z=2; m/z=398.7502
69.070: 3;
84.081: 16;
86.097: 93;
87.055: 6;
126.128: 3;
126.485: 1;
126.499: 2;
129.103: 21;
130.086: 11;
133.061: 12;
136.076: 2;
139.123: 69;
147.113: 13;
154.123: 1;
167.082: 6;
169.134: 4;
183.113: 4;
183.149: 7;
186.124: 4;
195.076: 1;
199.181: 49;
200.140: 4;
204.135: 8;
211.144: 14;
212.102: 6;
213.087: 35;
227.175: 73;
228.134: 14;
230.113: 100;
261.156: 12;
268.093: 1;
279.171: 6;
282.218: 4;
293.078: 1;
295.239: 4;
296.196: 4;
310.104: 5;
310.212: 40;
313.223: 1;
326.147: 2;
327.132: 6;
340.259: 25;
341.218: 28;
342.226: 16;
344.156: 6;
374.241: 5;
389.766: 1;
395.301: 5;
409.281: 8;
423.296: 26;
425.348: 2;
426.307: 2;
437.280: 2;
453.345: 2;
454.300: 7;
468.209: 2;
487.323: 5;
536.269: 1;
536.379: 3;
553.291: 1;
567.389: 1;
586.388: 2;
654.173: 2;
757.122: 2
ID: ILILNPN
Probability: 0.95
Not ruled out: nothing close
Mods: none; Calculated mass: 795.4854 Da; Precursor error: +0.5 ppm; Share of listed intensity explained: 57%; Backbone bonds with an ion: 5 of 6; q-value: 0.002; From protein: DCG1 protein (SMACR_06924, A0A8S8ZVU8); Residues: 51-57; Neutral mass: 795.486 Da; Order not shown by the fragments: none
Fragment matches: 86.097 imm(L/I), 87.055 imm(N), 133.061 y1, 199.181 a2, 200.140 internal LN-CO, 212.102 y2-H2O, 213.087 y2-NH3, 227.175 b2, 228.134 internal LN, 230.113 y2, 326.147 y3-H2O, 327.132 y3-NH3, 340.259 b3, 341.218 internal ILN, 344.156 y3, 425.348 a4, 453.345 b4, 454.300 internal LILN, 567.389 b5

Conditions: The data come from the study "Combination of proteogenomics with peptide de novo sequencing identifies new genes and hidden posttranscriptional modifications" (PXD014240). The specimen is from Sordaria macrospora. Sample details: strain: R19027 (wild type); genotype: wild type; genome: PRJNA391581; material: mycelium; time: 7 days; medium: BMM liquid medium; method: trypsin digestion, pH 8. Digestion was done with trypsin.